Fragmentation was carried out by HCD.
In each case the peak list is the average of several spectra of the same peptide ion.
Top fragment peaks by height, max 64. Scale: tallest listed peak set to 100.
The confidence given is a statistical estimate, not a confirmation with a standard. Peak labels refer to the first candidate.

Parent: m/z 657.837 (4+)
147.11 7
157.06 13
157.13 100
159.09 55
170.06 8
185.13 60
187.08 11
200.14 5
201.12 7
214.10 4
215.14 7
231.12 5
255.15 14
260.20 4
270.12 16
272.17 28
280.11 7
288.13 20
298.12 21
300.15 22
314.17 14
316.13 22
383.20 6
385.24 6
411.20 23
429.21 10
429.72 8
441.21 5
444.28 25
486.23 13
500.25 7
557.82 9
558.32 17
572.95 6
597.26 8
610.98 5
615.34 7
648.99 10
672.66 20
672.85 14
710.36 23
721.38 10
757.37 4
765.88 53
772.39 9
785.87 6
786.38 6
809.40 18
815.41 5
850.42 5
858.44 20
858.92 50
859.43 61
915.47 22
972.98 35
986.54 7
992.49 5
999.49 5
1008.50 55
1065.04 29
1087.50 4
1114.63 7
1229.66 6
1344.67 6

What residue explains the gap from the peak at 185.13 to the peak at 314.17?
It works out to 129.04, which fits glutamate (E) (residue mass 129.04).

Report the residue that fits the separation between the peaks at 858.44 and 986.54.
It works out to 128.10, which fits lysine (K) (residue mass 128.09).

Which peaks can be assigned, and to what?
147.11: y1
260.20: y2
444.28: y4
558.32: y5
721.38: y6
858.44: y7
429.72: y7 2+
986.54: y8
1114.63: y9
557.82: y9 2+
1229.66: y10
1344.67: y11
672.85: y11 2+
765.88: y12 2+
858.92: y13 2+
572.95: y13 3+
915.47: y14 2+
972.98: y15 2+
648.99: y15 3+
1008.50: y16 2+
672.66: y16 3+
1065.04: y17 2+
710.36: y17 3+
772.39: y18 3+
815.41: y19 3+
185.13: b2
314.17: b3
500.25: b4
757.37: y12-NH3 2+
850.42: y13-NH3 2+
999.49: y16-H2O 2+
157.13: a2
201.12: int. SL
288.13: int. EW-CO
298.12: int. EW-H2O
300.15: int. LAD
316.13: int. EW
411.20: int. LEW-H2O
429.21: int. LEW
486.23: int. WLAD
159.09: W immonium
859.43: y13 2+ iso1

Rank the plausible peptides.
ALEWLADIWWDDKKHYNPSLK (secure, 99%)

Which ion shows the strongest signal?
The peak at m/z 157.13 comes from a2, that is, the first 2 residues (AL), charge 1+, minus CO.

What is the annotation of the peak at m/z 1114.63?
m/z 1114.63 represents y9, namely the last 9 residues (KKHYNPSLK), charge 1+.